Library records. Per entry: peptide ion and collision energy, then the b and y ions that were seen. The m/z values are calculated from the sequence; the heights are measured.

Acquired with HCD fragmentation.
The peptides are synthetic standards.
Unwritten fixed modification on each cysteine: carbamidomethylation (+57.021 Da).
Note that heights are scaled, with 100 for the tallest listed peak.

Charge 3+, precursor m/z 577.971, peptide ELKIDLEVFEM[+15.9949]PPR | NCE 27
175.119 5 y(1)
185.116 8 y(3)^2
243.134 4 b(2)
258.634 7 y(4)^2
272.172 4 y(2)
323.155 5 y(5)^2
369.224 64 y(3)
371.229 3 b(3)
396.689 39 y(6)^2
421.237 6 b(7)^2
446.223 11 y(7)^2
470.771 6 b(8)^2
484.313 2 b(4)
516.260 51 y(4)
544.305 2 b(9)^2
599.340 18 b(5)
608.827 2 b(10)^2
645.302 79 y(5)
682.344 1 b(11)^2
712.424 10 b(6)
745.390 4 y(12)^2
792.371 100 y(6)
841.467 53 b(7)
891.439 23 y(7)
940.535 32 b(8)
1020.482 2 y(8)
1087.603 4 b(9)
1216.646 2 b(10)
1363.681 1 b(11)

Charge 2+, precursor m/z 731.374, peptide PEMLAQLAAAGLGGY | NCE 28
182.081 100 y(1)
227.103 17 b(2)
239.103 54 y(2)
296.124 88 y(3)
358.143 33 b(3)
409.208 26 y(4)
466.230 58 y(5)
471.227 31 b(4)
537.267 83 y(6)
542.264 33 b(5)
608.304 75 y(7)
670.323 59 b(6)
679.341 48 y(8)
783.407 58 b(7)
792.425 23 y(9)
854.444 54 b(8)
920.484 6 y(10)
925.481 45 b(9)
991.521 4 y(11)
996.518 29 b(10)
1053.540 68 b(11)
1104.605 1 y(12)
1166.624 15 b(12)
1223.645 7 b(13)
1280.667 6 b(14)

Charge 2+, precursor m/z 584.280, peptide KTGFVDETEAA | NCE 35
161.092 100 y(2)
230.150 5 b(2)
287.171 2 b(3)
290.135 3 y(3)
324.671 1 b(6)^2
389.193 2 b(7)^2
391.182 1 y(4)
434.240 13 b(4)
439.716 4 b(8)^2
504.238 3 b(9)^2
533.308 33 b(5)
648.335 25 b(6)
777.378 31 b(7)
878.425 28 b(8)
1007.468 51 b(9)
1078.505 5 b(10)

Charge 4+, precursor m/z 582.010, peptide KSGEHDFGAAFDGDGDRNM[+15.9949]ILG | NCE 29
189.123 54 y(2)
327.646 5 b(6)^2
401.180 7 b(7)^2
429.691 11 b(8)^2
465.209 49 b(9)^2
500.728 100 b(10)^2
539.257 7 b(5)
574.262 67 b(11)^2
626.266 85 b(18)^3
631.775 46 b(12)^2
654.284 17 b(6)
660.286 19 b(13)^2
675.278 87 b(19)^3
703.969 8 y(20)^3
717.800 16 b(14)^2
891.435 8 y(8)
929.411 10 b(9)
938.896 24 b(18)^2
1000.448 22 b(10)
1012.414 46 b(19)^2

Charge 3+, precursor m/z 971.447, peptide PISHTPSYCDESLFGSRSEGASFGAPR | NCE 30
175.119 1 y(1)
211.144 3 b(2)
272.172 1 y(2)
298.176 3 b(3)
400.230 2 y(4)
435.235 8 b(4)
536.283 13 b(5)
547.299 1 y(5)
639.813 1 y(13)^2
713.347 2 y(14)^2
762.389 4 y(8)
813.405 4 y(16)^2
877.926 16 y(17)^2
935.440 1 y(18)^2
978.464 1 y(10)
1015.455 6 y(19)^2
1096.987 5 y(20)^2
1140.503 6 y(21)^2
1189.029 100 y(22)^2
1239.553 24 y(23)^2
1308.083 4 y(24)^2
1351.599 7 y(25)^2

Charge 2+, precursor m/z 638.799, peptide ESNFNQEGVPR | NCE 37
175.119 19 y(1)
217.082 4 b(2)
272.172 100 y(2)
331.125 6 b(3)
371.240 8 y(3)
428.262 66 y(4)
478.193 2 b(4)
557.304 40 y(5)
592.236 1 b(5)
685.363 35 y(6)
799.406 68 y(7)
946.474 30 y(8)
1060.517 13 y(9)
1147.549 2 y(10)

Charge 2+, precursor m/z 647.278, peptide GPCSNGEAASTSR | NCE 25
155.081 37 b(2)
315.112 70 b(3)
450.231 52 y(4)
516.187 32 b(5)
521.268 52 y(5)
570.241 42 y(11)^2
592.305 90 y(6)
618.767 40 y(12)^2
721.348 26 y(7)
778.369 95 y(8)
979.444 100 y(10)

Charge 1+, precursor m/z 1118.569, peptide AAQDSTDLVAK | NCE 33
143.081 8 b(2)
147.113 5 y(1)
218.150 23 y(2)
271.140 20 b(3)
317.218 21 y(3)
386.167 35 b(4)
430.302 49 y(4)
473.199 21 b(5)
545.329 29 y(5)
574.247 9 b(6)
646.377 17 y(6)
689.274 100 b(7)
733.409 35 y(7)
802.358 61 b(8)
848.436 12 y(8)
901.426 24 b(9)
972.463 8 b(10)
976.495 8 y(9)
1047.532 5 y(10)

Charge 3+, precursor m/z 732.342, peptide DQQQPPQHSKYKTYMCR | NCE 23
244.093 14 b(2)
372.151 11 b(3)
500.210 12 b(4)
618.797 5 y(9)^2
669.315 3 b(11)^2
687.326 7 y(10)^2
799.882 6 y(12)^2
848.408 100 y(13)^2
858.396 3 y(6)
912.438 9 y(14)^2
976.467 12 y(15)^2

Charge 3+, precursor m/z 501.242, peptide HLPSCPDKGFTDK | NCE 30
147.113 20 y(1)
251.150 73 b(2)
262.140 8 y(2)
363.187 5 y(3)
435.235 8 b(4)
454.230 7 y(8)^2
534.245 15 y(9)^2
567.277 18 y(5)
577.761 6 y(10)^2
595.266 8 b(5)
626.287 100 y(11)^2
678.306 5 b(12)^2
682.829 10 y(12)^2
695.372 10 y(6)
807.345 2 b(7)
810.399 5 y(7)
907.452 28 y(8)
1067.483 7 y(9)
1154.515 6 y(10)

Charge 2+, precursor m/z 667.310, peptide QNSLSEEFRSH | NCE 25
156.077 7 y(1)
243.109 12 y(2)
330.141 5 b(3)
399.210 5 y(3)
443.225 2 b(4)
446.201 1 y(7)^2
546.278 12 y(4)
589.775 6 b(10)^2
603.281 4 y(10)^2
659.299 100 b(6)
675.321 9 y(5)
804.363 10 y(6)
891.396 31 y(7)
1004.480 8 y(8)
1091.512 15 y(9)
1178.544 3 b(10)
1205.555 1 y(10)

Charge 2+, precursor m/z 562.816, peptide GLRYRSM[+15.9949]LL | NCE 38
132.102 100 y(1)
171.113 52 b(2)
245.186 67 y(2)
323.693 90 b(5)^2
327.214 58 b(3)
367.209 56 b(6)^2
440.727 14 b(7)^2
490.277 7 b(4)
497.269 19 b(8)^2
534.305 13 y(8)^2
635.354 12 y(5)
646.378 7 b(5)
733.410 7 b(6)
798.418 33 y(6)